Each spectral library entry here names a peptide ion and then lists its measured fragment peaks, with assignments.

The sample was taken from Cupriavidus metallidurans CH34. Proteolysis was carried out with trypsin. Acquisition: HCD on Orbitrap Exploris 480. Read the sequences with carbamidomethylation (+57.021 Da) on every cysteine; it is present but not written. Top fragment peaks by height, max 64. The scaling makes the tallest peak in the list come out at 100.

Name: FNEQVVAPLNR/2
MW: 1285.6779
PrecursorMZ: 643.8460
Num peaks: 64
136.076 7
141.102 4 internal AP-CO
143.118 24 internal VA-CO
147.113 4
158.092 4 y1-NH3
169.097 3 internal AP
169.133 4
171.113 3 internal VA
173.092 3
175.087 3
175.119 25 y1
185.165 7
187.071 3
200.139 3 internal QV-CO
212.102 3
217.098 15
226.081 3 internal NE-H2O
228.134 3 internal QV
234.123 9 a2
240.097 10 internal EQ-H2O
244.092 10 internal NE
245.092 13 b2-NH3
250.153 3
256.201 8
258.108 9 internal EQ
262.118 38 b2
262.151 3
272.135 6 y2-NH3
289.162 3 y2
311.172 4
325.188 3 internal PLN
339.165 5 internal EQV-H2O
345.224 5
346.138 4
346.226 5
357.177 3 internal EQV
372.151 10 internal NEQ
374.135 11 b3-NH3
391.160 23 b3
408.187 4
461.254 5
465.242 4
471.221 3 internal NEQV
482.271 12 y4-NH3
484.183 4
499.298 48 y4
502.194 6 b4-NH3
519.218 9 b4
553.305 6 y5-NH3
570.336 57 y5
601.259 3 b5-NH3
618.291 4 b5
652.380 3 y6-NH3
669.404 100 y6
768.472 51 y7
816.462 5
879.505 6 y8-NH3
896.531 29 y8
934.433 3
1002.518 12
1007.554 5 y9-H2O
1025.580 20 y9
1115.603 6
1150.588 9
Estimated probability: 99%

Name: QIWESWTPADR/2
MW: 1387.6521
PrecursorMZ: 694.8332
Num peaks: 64
145.097 8
147.113 10
156.076 14
159.077 7 internal AD-CO
159.092 95 immonium W
167.082 12
169.098 6 internal PA
169.134 11
170.061 8
171.113 9
175.119 56 y1
185.091 13
185.165 7
187.071 9 internal AD
187.087 13
196.144 56
197.128 38
199.071 7
213.087 7
214.155 99 a2
223.108 6
224.139 33 b2-H2O
225.124 9 b2-NH3
226.119 9
235.118 8
242.150 36 b2
244.165 7
253.128 14
258.147 6
288.132 6 internal WT
299.101 10
316.128 14 internal WE
345.141 11
385.152 9 internal WES-H2O
403.161 7 internal WES
410.220 8 b3-H2O
411.203 15 b3-NH3
441.210 18 y4-NH3
458.237 57 y4
489.218 18
503.216 16
525.235 8
539.260 7 b4-H2O
540.794 10
541.285 7
546.262 6
549.798 9
559.282 33 y5
559.755 7
592.339 7
597.834 7
606.343 8
630.333 15
662.879 7
685.834 13 precursor-H2O 2+
745.361 34 y6
768.363 9
788.383 7
832.394 84 y7
839.401 8
943.427 8 y8-H2O
961.438 49 y8
1091.531 7
1147.515 100 y9
Estimated probability: 99%

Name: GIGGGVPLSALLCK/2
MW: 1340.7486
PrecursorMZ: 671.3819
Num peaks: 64
143.118 35 a2
147.113 6 y1
158.092 6
159.076 11
159.092 17
170.044 11
171.113 10 b2
173.128 18
175.119 18
183.149 5
187.071 58
197.128 11
197.165 6
201.123 16
211.144 6
213.086 5
225.123 15
226.122 8
227.066 6
243.145 11
245.077 8
245.124 11
256.144 31
262.151 27
271.140 6
284.088 21
284.139 23
300.166 7
302.097 28
307.143 12 y2
311.208 7
314.183 7
315.203 11
328.160 11
339.204 10
369.215 11
383.204 6
396.225 6
407.732 6
408.230 14
413.250 18
420.225 9 y3
423.234 7 b6-H2O
432.256 76
482.296 12
508.207 8
514.297 6
526.223 10
527.218 6
531.325 37
533.320 11 y4
595.378 6
628.286 7
691.383 11 y6
699.345 6
717.400 15
718.405 17
797.419 6
798.415 9
814.456 57
815.459 100
901.515 56 y8
930.479 12
1171.651 6 y12
Estimated probability: 99%

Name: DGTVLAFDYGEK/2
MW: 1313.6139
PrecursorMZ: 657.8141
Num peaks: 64
141.102 7
147.113 22 y1
155.118 14
156.076 9
157.133 15 internal LA-CO
169.134 37
173.056 16 b2
173.128 17 internal TV-CO
175.119 17
183.113 9 internal TV-H2O
185.128 17 internal LA
185.165 32 internal VL-CO
187.090 18
197.128 15
199.180 27
201.124 6 internal TV
210.087 10
213.159 15 internal VL
219.114 7 internal AF
221.093 6 internal YG
227.175 21
228.097 33
230.078 7
235.092 12
238.082 11
240.133 15
246.108 17 a3
256.092 100 b3-H2O
258.143 13 y2-H2O
274.103 75 b3
309.157 10
327.167 32
333.177 46 y3
334.138 18 internal AFD
337.154 7
350.135 7 internal YGE
355.161 47 b4-H2O
369.179 7
373.174 13 b4
404.224 21
447.225 9 internal LAFD
496.240 74 y4
524.248 8
590.290 9
611.267 27 y5
637.336 7
703.375 7
704.382 9
758.335 51 y6
821.453 11
829.372 95 y7
831.423 9
902.477 8
903.469 18
904.481 21
936.491 7
942.456 86 y8
973.497 10
974.508 16
1041.521 19 y9
1051.499 21
1087.596 13
1101.609 7
1182.567 7 y11-NH3
Estimated probability: 99%